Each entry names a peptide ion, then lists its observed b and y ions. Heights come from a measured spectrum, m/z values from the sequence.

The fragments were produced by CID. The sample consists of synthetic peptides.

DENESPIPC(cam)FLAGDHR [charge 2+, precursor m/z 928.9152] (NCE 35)
> (312.178 7) (y2)
> (359.120 2) (b3)
> (427.205 2) (y3)
> (484.226 3) (y4)
> (488.162 4) (b4)
> (536.753 7) (y9^2)
> (555.263 4) (y5)
> (575.194 9) (b5)
> (593.295 2) (y10^2)
> (641.822 7) (y11^2)
> (668.347 7) (y6)
> (672.247 5) (b6)
> (685.338 7) (y12^2)
> (749.859 7) (y13^2)
> (785.331 17) (b7)
> (806.880 10) (y14^2)
> (815.416 7) (y7)
> (841.859 7) (b15^2)
> (871.402 16) (y15^2)
> (882.384 8) (b8)
> (975.447 4) (y8)
> (1042.415 3) (b9)
> (1072.499 100) (y9)
> (1185.583 5) (y10)
> (1189.483 2) (b10)
> (1282.636 37) (y11)
> (1302.567 2) (b11)
> (1369.668 10) (y12)
> (1373.604 6) (b12)
> (1545.653 3) (b14)
> (1682.712 2) (b15)

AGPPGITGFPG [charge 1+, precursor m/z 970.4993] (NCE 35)
> (320.160 3) (y3)
> (478.230 9) (y5)
> (493.277 8) (b6)
> (591.314 2) (y6)
> (594.325 15) (b7)
> (648.335 1) (y7)
> (651.346 14) (b8)
> (745.388 8) (y8)
> (842.441 100) (y9)
> (899.462 2) (y10)

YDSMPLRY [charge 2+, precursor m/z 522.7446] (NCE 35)
> (182.081 6) (y1)
> (274.663 4) (y4^2)
> (279.098 28) (b2)
> (338.182 5) (y2)
> (340.183 3) (y5^2)
> (366.130 20) (b3)
> (432.208 7) (b7^2)
> (441.213 1) (y7^2)
> (451.266 11) (y3)
> (497.170 12) (b4)
> (548.319 100) (y4)
> (679.360 10) (y5)
> (707.307 1) (b6)
> (766.392 49) (y6)
> (863.408 8) (b7)
> (881.419 4) (y7)

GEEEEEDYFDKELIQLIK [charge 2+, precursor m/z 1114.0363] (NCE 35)
> (316.114 3) (b3)
> (373.281 17) (y3)
> (445.157 7) (b4)
> (501.340 19) (y4)
> (550.340 3) (y9^2)
> (574.199 8) (b5)
> (614.424 24) (y5)
> (623.874 3) (y10^2)
> (686.265 6) (b11^2)
> (703.242 11) (b6)
> (705.406 11) (y11^2)
> (727.508 19) (y6)
> (750.786 2) (b12^2)
> (762.919 10) (y12^2)
> (807.328 15) (b13^2)
> (818.269 24) (b7)
> (827.440 11) (y13^2)
> (856.550 34) (y7)
> (863.870 26) (b14^2)
> (891.962 27) (y14^2)
> (927.899 36) (b15^2)
> (956.483 21) (y15^2)
> (981.332 31) (b8)
> (984.645 100) (y8)
> (1021.004 26) (y16^2)
> (1040.984 27) (b17^2)
> (1099.672 25) (y9)
> (1128.400 13) (b9)
> (1243.427 24) (b10)
> (1246.741 37) (y10)
> (1371.522 19) (b11)
> (1409.804 41) (y11)
> (1500.565 19) (b12)
> (1524.831 20) (y12)
> (1613.649 26) (b13)
> (1653.873 9) (y13)
> (1726.733 35) (b14)
> (1854.792 15) (b15)
> (1967.876 21) (b16)

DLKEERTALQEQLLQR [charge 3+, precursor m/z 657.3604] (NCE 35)
> (303.178 5) (y2)
> (416.262 12) (y3)
> (457.756 2) (y7^2)
> (472.246 2) (b8^2)
> (486.256 4) (b4)
> (528.788 2) (b9^2)
> (529.346 16) (y4)
> (592.817 7) (b10^2)
> (600.341 2) (y10^2)
> (615.298 2) (b5)
> (678.391 10) (y11^2)
> (721.368 11) (b12^2)
> (742.913 37) (y12^2)
> (777.910 6) (b13^2)
> (786.447 20) (y6)
> (807.434 100) (y13^2)
> (834.452 5) (b14^2)
> (871.481 43) (y14^2)
> (872.447 11) (b7)
> (898.481 5) (b15^2)
> (914.505 11) (y7)
> (943.484 2) (b8)
> (1027.589 4) (y8)
> (1056.568 4) (b9)
> (1184.627 1) (b10)